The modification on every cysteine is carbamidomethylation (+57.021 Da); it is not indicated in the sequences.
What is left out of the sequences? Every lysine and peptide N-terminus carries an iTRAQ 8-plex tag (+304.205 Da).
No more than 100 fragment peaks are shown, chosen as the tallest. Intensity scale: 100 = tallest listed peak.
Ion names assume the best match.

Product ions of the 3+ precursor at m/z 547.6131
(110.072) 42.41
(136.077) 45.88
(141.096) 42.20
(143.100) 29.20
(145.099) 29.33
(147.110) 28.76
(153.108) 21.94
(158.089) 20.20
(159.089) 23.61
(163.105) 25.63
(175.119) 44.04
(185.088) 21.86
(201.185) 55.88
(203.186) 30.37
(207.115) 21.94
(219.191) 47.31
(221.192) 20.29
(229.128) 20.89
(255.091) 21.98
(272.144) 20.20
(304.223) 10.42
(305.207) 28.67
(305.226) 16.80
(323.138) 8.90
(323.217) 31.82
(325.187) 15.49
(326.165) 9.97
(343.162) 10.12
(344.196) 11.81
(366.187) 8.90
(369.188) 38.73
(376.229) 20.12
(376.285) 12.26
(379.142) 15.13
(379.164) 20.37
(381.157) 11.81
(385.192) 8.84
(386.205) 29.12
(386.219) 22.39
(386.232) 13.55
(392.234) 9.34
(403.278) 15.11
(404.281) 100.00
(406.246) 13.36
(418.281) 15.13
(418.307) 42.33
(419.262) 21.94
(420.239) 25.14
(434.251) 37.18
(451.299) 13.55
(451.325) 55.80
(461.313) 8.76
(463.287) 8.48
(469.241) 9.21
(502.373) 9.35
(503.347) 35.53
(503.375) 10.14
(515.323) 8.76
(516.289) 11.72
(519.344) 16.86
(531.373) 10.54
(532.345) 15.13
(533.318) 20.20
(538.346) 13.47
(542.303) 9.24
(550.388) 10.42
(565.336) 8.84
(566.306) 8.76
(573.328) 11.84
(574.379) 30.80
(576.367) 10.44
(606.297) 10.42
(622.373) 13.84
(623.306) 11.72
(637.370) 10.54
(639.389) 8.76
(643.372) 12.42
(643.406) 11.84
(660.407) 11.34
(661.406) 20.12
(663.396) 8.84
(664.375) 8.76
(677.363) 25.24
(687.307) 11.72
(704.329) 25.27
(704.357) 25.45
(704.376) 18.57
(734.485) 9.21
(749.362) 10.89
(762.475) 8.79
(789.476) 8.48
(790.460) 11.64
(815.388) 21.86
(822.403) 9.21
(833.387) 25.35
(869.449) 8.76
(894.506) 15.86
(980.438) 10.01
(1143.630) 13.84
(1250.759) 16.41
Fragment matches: y1 = 175.119; y3-NH3 = 369.188; a1 = 376.285; y3 = 386.219; b1 = 404.281; b2 = 503.347; b3 = 574.379; b4-H2O = 643.406; b4 = 661.406; y6 = 704.357; y7-H2O = 815.388; y7 = 833.387
Sequence: VVASFEGNFPNR [99%]
Elemental formula: C67[13C]7H113N20[15N]O21 | Monoisotopic mass: 1639.8625 Da | Error: -27.4 ppm | Share of listed intensity explained: 20% | Bonds covered: 8 of 11 | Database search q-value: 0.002 | Precursor neutral mass: 1639.817 Da

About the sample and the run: Origin (species): Arachis hypogaea. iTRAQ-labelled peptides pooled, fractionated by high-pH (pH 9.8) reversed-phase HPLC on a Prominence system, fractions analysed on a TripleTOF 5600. The sample: run type: fraction series; material: shell; extract: high-pH reversed-phase peptide fraction; itraq channels: mixed treatment conditions. Cleaved with trypsin. Acquisition was done on TripleTOF 5600.